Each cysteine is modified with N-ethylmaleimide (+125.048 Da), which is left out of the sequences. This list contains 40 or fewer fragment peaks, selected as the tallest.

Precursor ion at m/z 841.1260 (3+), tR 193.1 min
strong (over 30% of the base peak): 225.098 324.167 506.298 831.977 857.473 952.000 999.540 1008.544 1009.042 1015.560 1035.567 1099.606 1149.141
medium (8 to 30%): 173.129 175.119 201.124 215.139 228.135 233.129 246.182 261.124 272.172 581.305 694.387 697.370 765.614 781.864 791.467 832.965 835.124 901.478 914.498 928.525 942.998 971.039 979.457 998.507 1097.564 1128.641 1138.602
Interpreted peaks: 225.098 b2 | 506.298 y4 | 324.167 b3 | 1099.606 y19^2 | 1009.042 b18^2 iso1 | 1015.560 y9 | 952.000 b17^2 | 1008.544 b18^2 | 1149.141 y20^2 | 999.540 b18-18^2 | 835.124 p-18^3 | 246.182 y2 | 942.998 b17-18^2 | 791.467 y7 | 261.124 int. PY | 1138.602 b20^2 | 697.370 b12^2 | 1128.641 y10 | 215.139 int. LT | 201.124 int. IS | 928.525 y8 | 581.305 b5 | 971.039 y17^2 | 694.387 b6 | 914.498 y16^2 | 901.478 b16^2 | 173.129 int. IS-28 | 233.129 int. PY-28
Likeliest peptide: SHVKEIVELTEQISHATIPYVK
Confidence in the match: secure
Modified residues: none; Monoisotopic mass: 2520.3588 Da; Mass error: -1.0 ppm; Matched intensity: 76%; Backbone bonds with an ion: 12 of 21; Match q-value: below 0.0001; Observed mass: 2520.356 Da; Order not fixed by the main ion series: S1-H2, K4-E5, V7-Q12, P19-Y20, V21-K22

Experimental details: Sample source (organism): Drosophila melanogaster. The sample: strain: S2R+; material: cells; genotype: control knockdown (lacZ dsRNA). Cleaved with trypsin. Instrument and fragmentation method: Q Exactive Plus, HCD.